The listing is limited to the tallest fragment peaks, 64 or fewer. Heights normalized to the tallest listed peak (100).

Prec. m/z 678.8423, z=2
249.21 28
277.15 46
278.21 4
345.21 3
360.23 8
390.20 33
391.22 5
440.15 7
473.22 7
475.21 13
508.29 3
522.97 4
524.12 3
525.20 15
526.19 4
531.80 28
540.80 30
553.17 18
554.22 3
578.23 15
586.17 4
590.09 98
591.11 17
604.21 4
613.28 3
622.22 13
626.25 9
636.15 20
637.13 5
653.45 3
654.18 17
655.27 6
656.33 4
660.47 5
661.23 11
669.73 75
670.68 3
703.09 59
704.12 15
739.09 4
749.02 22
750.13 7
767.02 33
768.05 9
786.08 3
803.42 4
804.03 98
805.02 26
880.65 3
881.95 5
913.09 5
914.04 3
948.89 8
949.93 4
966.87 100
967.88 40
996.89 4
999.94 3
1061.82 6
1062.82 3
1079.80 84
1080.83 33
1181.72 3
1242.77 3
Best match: IYLYTLN(deam)DNAR
Conf.: 90%
Formula: C61H93N15O20; Error: -1.5 ppm; Bond coverage: 8 of 10; Source protein: Fibronectin (FN1, P02751); Observed mass: 1355.670 Da; Order not shown by the fragments: N9-R11
Explained peaks: a2 at 249.21 | b2 at 277.15 | y3 at 360.23 | b3 at 390.20 | b3 isotope at 391.22 | y4 at 475.21 | a4 at 525.20 | y9-H2O(2+) at 531.80 | y9(2+) at 540.80 | b4 at 553.17 | b4 isotope at 554.22 | y5 at 590.09 | y5 isotope at 591.11 | y10(2+) at 622.22 | a5 at 626.25 | b5-H2O at 636.15 | b5-H2O isotope at 637.13 | b5 at 654.18 | b5 isotope at 655.27 | prec-H2O(2+) at 669.73 | y6 at 703.09 | y6 isotope at 704.12 | y7 at 804.03 | y7 isotope at 805.02

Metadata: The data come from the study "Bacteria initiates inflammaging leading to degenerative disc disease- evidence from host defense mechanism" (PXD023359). Organism(s): Homo sapiens. Conditions of this sample: clinical group: normal disc. Proteolysis: trypsin. Precursors were fragmented using CID; instrument: LTQ Orbitrap Velos. Low-resolution MS/MS; allow 0.5 m/z on fragment masses.